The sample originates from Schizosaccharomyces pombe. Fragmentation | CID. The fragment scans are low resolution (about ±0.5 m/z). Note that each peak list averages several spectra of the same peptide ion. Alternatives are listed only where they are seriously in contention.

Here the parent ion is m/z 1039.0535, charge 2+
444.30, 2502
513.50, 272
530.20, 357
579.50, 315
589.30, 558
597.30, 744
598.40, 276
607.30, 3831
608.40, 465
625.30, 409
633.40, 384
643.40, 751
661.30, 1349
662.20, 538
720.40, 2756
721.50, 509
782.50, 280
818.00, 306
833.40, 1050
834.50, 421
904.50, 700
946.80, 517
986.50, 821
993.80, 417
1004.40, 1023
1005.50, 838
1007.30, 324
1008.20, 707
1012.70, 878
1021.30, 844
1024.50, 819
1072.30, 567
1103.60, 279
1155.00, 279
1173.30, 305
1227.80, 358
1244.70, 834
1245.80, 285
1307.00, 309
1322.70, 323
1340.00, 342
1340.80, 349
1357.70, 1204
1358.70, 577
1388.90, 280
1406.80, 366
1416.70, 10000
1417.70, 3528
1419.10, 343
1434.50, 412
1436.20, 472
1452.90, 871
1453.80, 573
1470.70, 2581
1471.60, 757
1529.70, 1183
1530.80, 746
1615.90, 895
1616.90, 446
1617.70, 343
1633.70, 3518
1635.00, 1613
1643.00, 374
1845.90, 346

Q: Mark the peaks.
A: y4 = 444.30; y5 +Y = 607.30; y6 +L = 720.40; y7 +I = 833.40; y8 +A = 904.50; y13 = 1416.70; y14 +L = 1529.70; y15 +L = 1643.00; b6 = 661.30; b12 = 1244.70; b13 +I = 1357.70; b14 +L = 1470.70; b15 +Y = 1633.70; b17 +PD = 1845.90; y5-18 = 589.30; b5-18 = 530.20; b6-18 = 643.40; b13-17 = 1340.80; b14-18 = 1452.90; b15-18 = 1615.90; a6 = 633.40; y5 iso1 = 608.40; b6 iso1 = 662.20; y6 iso1 = 721.50; y7 iso1 = 834.50; b12 iso1 = 1245.80; b13 iso1 = 1358.70; y13 iso1 = 1417.70; b14 iso1 = 1471.60; y14 iso1 = 1530.80

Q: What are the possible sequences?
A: M[Oxidation]LSSLLPSNITAILYPDGR (near certain, 99%)

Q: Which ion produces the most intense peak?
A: The peak at m/z 1416.70 belongs to y13, i.e. the last 13 residues (PSNITAILYPDGR), charge 1+.

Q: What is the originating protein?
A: Uncharacterized protein C57A7.07c (SPAC57A7.07c, P87138), residues 229 to 247.